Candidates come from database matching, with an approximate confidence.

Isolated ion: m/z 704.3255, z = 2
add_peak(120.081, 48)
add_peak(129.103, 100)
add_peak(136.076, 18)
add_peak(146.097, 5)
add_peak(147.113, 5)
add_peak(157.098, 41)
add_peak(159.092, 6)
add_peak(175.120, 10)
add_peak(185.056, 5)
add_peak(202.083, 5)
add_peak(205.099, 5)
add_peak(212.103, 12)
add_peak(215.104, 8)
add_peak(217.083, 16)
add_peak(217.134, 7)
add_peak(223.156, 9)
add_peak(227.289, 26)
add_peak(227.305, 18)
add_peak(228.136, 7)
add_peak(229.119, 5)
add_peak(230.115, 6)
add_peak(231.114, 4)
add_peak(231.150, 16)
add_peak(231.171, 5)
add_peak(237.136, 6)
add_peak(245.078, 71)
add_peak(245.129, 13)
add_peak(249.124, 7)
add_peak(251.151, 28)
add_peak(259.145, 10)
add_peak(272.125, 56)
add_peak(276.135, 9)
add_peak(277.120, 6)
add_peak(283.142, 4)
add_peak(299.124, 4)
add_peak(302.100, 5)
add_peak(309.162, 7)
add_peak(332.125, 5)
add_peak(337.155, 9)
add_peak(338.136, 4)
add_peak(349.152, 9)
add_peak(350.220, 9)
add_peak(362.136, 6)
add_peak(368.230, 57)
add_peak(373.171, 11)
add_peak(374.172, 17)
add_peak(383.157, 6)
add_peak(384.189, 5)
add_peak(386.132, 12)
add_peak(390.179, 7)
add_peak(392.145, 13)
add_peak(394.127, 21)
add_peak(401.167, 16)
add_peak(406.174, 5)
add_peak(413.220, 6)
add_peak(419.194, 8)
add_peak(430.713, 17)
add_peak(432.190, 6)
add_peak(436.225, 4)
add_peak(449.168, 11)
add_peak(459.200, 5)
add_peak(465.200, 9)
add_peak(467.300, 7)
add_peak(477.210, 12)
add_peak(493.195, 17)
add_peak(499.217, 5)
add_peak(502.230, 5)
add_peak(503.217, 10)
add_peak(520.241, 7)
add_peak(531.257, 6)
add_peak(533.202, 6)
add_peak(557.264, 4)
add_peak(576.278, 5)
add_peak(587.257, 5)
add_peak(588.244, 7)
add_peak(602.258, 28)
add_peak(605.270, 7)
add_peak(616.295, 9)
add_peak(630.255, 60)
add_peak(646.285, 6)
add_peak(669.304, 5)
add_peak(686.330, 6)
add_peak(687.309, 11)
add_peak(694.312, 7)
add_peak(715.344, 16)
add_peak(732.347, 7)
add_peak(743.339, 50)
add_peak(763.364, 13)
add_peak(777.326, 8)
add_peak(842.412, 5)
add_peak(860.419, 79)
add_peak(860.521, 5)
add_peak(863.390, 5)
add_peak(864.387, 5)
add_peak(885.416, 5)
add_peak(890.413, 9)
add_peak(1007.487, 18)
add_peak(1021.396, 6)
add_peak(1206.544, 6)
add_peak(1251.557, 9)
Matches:
* GVDEFPFC(mmts)VHLV | 99%
PTMs: methylthio (MMTS) blocking on C8
Calculated mass: 1406.6363 Da
Precursor mass error: +0.1 ppm
Cleavages seen: 9 of 11
Measured neutral mass: 1406.636 Da
Cleavage: one end was not made by the enzyme
Peak annotations: y2 +LV (231.17), y3 +H (368.23), y4 +V (467.30), y5 +C(mmts) (616.30), y6 +F (763.36), y7 +P (860.42), y7++ (430.71), y8 +F (1007.49), y10 +DE (1251.56), b2 +GV (157.10), b3 +D (272.13), b4 +E (401.17), y3-H2O (350.22), b4-H2O (383.16), a2 (129.10), a4 (373.17), internal-EFP (374.17), internal-C(mmts)VH (386.13), internal-DEF (392.15), internal-PFC(mmts) (394.13), internal-PFC(mmts)V (493.20), internal-C(mmts)VHL (499.22), internal-FC(mmts)VH (533.20), internal-PFC(mmts)VH (630.26), internal-PFC(mmts)VHL (743.34), immonium F (120.08)

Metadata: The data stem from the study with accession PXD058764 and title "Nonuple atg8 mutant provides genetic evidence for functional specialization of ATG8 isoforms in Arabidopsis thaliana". The sample was sourced from Arabidopsis thaliana. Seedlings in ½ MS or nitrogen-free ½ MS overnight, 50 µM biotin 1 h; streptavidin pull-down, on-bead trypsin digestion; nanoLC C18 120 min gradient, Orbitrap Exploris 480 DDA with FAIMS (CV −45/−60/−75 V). Sample details: strain: Col-0; material: seedlings, 7-day-old; extract: streptavidin pull-down of biotinylated proteins, on-bead trypsin digest. The digesting enzyme was trypsin. Acquisition details: instrument Orbitrap Exploris 480, fragmentation HCD.